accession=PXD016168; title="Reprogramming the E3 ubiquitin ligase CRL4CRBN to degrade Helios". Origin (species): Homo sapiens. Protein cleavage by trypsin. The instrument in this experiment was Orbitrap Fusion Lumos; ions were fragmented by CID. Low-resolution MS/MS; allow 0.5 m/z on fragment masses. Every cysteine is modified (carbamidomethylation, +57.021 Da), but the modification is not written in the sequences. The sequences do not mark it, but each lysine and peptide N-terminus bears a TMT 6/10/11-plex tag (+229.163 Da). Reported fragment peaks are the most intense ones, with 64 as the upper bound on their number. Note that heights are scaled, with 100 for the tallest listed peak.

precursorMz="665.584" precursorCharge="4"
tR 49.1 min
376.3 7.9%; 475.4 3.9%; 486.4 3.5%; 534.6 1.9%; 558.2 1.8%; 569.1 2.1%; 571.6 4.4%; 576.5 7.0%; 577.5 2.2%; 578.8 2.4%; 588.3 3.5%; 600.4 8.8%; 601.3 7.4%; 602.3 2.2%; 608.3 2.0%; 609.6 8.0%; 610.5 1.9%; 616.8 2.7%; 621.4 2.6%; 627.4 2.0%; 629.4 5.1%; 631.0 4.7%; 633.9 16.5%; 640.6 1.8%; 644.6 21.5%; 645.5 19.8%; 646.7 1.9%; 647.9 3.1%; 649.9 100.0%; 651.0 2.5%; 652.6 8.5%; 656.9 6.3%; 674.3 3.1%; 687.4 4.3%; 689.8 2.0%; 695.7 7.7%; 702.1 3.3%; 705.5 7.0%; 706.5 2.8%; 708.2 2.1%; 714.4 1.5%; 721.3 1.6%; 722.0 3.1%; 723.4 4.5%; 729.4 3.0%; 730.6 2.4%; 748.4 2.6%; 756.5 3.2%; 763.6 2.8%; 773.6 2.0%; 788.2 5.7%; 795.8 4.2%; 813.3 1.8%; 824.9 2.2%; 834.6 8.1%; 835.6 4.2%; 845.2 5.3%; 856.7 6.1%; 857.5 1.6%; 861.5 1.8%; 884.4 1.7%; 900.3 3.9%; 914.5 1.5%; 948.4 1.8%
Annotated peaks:
600.4  y13(3+) or y8-18(2+)
652.6  b14(3+)
834.6  y5
376.3  y1
576.5  y3
705.5  y4
835.6  y5+i
475.4  y2
706.5  y4+i
748.4  b4
577.5  y3+i
First choice: QQDM[Oxidation]ISHDELM[Oxidation]VHEETVK
Probability correct: 0.99
Other contenders: none
Mods: oxidation on M4 and oxidation on M11
Elemental formula: C106[13C]8H185N27[15N]2O39S2
Theoretical neutral mass: 2658.3035 Da
Share of listed intensity explained: 17%
Bonds covered: 6 of 17
Taxon: Homo sapiens
Precursor neutral mass: 2658.307 Da